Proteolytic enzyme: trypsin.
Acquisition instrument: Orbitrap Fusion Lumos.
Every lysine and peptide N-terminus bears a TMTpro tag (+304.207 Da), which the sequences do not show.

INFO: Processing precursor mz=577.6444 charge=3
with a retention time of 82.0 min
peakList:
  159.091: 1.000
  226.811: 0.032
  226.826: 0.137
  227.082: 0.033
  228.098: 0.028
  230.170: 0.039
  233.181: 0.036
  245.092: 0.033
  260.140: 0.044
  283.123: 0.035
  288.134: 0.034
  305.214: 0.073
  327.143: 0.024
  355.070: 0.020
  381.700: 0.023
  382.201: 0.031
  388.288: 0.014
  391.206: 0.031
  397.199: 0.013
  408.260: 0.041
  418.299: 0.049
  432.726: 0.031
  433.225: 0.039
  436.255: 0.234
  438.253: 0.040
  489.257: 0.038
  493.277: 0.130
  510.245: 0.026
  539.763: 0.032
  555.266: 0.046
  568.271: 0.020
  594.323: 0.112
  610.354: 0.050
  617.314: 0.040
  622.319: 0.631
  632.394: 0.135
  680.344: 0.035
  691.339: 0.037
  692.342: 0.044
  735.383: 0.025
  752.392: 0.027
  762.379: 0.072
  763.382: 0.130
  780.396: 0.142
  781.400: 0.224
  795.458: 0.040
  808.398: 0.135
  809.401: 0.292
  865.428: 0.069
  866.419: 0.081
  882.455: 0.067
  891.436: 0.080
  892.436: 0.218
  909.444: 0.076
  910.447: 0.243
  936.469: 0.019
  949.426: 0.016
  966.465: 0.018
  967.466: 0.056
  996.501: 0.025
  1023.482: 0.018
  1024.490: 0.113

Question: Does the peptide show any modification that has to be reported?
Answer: No, there is none to report.

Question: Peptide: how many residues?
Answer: It has 11 residues.

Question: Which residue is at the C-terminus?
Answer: Residue: arginine (R).

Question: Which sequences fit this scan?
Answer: LVDYATFQWQR
Match probability: 99%
Could also be: none found

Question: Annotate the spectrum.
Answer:
159.091	imm W
632.394	b3
305.214	whole tag
865.428	y6
418.299	b1
617.314	y4
795.458	b4
489.257	y3
936.469	y7

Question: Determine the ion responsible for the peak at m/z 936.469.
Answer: The peak at m/z 936.469 is the ion y7, which here means the last 7 residues (ATFQWQR), charge 1+.

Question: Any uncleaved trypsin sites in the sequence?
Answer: It has none.